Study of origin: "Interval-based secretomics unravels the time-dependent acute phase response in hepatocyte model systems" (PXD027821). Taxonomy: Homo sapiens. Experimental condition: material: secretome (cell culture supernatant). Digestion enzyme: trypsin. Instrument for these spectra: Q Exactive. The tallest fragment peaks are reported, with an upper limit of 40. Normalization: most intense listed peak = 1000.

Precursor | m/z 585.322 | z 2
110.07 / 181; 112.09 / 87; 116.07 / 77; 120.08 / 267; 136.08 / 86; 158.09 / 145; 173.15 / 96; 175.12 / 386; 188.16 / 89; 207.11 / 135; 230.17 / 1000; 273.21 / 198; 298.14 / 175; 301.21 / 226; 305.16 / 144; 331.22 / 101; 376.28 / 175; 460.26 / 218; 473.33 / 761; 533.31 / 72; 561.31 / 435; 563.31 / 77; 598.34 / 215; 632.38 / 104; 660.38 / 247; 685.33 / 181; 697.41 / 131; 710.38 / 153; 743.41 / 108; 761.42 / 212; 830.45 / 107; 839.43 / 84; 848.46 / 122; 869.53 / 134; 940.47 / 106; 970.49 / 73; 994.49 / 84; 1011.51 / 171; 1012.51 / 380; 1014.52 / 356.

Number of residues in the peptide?
Number of residues: 8.

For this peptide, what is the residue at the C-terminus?
R, that is, arginine.

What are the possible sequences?
(+229.16)-TETVTSFR
Match confidence: near certain, 99%

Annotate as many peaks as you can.
imm. R-NH3 at 112.09 | imm. F at 120.08 | y1-NH3 at 158.09 | y1 at 175.12 | whole tag at 230.17 | y2-NH3 at 305.16 | b1 at 331.22 | b2 at 460.26 | a3 at 533.31 | b3 at 561.31 | a4 at 632.38 | b4 at 660.38 | y6 at 710.38 | b5-H2O at 743.41 | b5 at 761.42 | b6-H2O at 830.45 | y7 at 839.43 | b6 at 848.46

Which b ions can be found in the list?
b1, b2, b3, b4, b5 and b6.

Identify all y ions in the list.
y1, y6 and y7.